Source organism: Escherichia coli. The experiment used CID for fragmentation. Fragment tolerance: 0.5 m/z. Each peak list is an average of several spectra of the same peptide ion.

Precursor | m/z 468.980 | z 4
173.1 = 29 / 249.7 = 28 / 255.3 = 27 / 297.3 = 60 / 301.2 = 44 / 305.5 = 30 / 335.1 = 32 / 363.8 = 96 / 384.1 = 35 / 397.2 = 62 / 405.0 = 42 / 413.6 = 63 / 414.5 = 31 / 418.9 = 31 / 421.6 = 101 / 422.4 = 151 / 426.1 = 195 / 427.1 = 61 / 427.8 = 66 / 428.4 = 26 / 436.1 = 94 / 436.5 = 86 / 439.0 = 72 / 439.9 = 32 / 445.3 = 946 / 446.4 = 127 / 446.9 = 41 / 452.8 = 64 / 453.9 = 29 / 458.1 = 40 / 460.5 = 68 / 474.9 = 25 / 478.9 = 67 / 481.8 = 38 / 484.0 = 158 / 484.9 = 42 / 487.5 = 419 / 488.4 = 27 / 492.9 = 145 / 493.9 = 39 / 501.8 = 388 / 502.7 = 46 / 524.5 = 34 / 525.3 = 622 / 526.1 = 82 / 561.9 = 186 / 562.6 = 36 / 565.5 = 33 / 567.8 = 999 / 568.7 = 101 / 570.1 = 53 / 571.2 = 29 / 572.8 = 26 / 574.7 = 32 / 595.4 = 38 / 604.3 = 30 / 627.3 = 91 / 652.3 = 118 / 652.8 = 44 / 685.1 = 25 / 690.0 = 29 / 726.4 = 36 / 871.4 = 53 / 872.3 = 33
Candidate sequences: {"GDQIRDWLYVEDHAR": "very strong"}
Molecular formula: C82H121N25O26
Calculated monoisotopic mass: 1871.8915 Da
Matched intensity: 60%
Cleavages seen: 8 of 14
Stretches of unproven order: G1-D2, D6-W7, E11-R15
Marked peaks:
173.1 = 29 (b2+) / 249.7 = 28 (n/a) / 255.3 = 27 (n/a) / 297.3 = 60 (n/a) / 301.2 = 44 (b3+) / 305.5 = 30 (n/a) / 335.1 = 32 (n/a) / 363.8 = 96 (y6++) / 384.1 = 35 (n/a) / 397.2 = 62 (n/a) / 405.0 = 42 (n/a) / 413.6 = 63 (n/a) / 414.5 = 31 (n/a) / 418.9 = 31 (n/a) / 421.6 = 101 (n/a) / 422.4 = 151 (n/a) / 426.1 = 195 (n/a) / 427.1 = 61 (n/a) / 427.8 = 66 (n/a) / 428.4 = 26 (n/a) / 436.1 = 94 (b7++ or y7-H2O++) / 436.5 = 86 (n/a) / 439.0 = 72 (n/a) / 439.9 = 32 (n/a) / 445.3 = 946 (y7++) / 446.4 = 127 (n/a) / 446.9 = 41 (n/a) / 452.8 = 64 (n/a) / 453.9 = 29 (n/a) / 458.1 = 40 (n/a) / 460.5 = 68 (n/a) / 474.9 = 25 (n/a) / 478.9 = 67 (n/a) / 481.8 = 38 (n/a) / 484.0 = 158 (b8-H2O++) / 484.9 = 42 (n/a) / 487.5 = 419 (y11+++) / 488.4 = 27 (n/a) / 492.9 = 145 (b8++ or y8-H2O++) / 493.9 = 39 (n/a) / 501.8 = 388 (y8++) / 502.7 = 46 (n/a) / 524.5 = 34 (n/a) / 525.3 = 622 (y12+++) / 526.1 = 82 (n/a) / 561.9 = 186 (n/a) / 562.6 = 36 (n/a) / 565.5 = 33 (n/a) / 567.8 = 999 (y13+++) / 568.7 = 101 (n/a) / 570.1 = 53 (n/a) / 571.2 = 29 (n/a) / 572.8 = 26 (n/a) / 574.7 = 32 (n/a) / 595.4 = 38 (n/a) / 604.3 = 30 (n/a) / 627.3 = 91 (y5+) / 652.3 = 118 (y10++) / 652.8 = 44 (n/a) / 685.1 = 25 (n/a) / 690.0 = 29 (n/a) / 726.4 = 36 (y6+) / 871.4 = 53 (n/a) / 872.3 = 33 (n/a)